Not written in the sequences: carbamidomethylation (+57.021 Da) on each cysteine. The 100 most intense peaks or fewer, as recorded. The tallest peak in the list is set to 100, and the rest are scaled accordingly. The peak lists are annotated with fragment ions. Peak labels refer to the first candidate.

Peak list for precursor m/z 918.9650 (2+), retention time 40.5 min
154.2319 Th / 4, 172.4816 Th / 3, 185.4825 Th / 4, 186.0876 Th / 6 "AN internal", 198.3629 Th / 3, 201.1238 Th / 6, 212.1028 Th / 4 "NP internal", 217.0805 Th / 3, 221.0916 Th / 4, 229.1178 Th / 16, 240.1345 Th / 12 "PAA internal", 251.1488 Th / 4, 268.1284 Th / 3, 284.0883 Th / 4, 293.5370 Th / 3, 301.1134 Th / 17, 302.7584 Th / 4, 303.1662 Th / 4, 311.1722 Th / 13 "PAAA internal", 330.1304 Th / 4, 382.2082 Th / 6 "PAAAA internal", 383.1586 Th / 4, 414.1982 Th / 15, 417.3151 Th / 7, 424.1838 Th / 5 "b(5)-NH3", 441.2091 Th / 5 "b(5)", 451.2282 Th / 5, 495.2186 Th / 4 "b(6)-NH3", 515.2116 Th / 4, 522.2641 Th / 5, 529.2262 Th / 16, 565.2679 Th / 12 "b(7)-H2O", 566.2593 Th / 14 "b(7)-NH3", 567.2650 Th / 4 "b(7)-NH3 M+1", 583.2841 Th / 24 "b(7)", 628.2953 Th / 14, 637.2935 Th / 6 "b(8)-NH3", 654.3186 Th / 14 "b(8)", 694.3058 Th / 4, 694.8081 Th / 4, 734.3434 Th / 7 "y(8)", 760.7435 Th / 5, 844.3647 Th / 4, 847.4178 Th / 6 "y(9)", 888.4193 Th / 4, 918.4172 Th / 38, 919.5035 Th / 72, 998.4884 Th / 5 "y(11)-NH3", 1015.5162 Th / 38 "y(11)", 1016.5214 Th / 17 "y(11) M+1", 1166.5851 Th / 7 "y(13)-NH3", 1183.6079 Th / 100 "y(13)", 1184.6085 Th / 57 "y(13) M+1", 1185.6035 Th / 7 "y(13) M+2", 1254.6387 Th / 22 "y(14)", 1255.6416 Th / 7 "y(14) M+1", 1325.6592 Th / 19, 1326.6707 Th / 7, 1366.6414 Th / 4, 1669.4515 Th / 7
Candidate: SANPAAAAPAPAINNSSAGGK 0.90
Mods: none; Mass error: +1.6 ppm; Intensity explained: 55%; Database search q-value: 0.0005; Precursor neutral mass: 1835.915 Da; Order not fixed by the main ion series: S1-A5, P9-A10, P11-A12, N14-K21

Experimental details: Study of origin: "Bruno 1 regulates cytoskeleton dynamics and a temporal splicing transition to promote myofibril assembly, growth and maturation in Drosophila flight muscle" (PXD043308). Organism: Drosophila melanogaster. Conditions of this sample: material: flight muscle. The proteins underwent trypsin digestion. The spectra come from Q Exactive HF, and fragmentation was by HCD.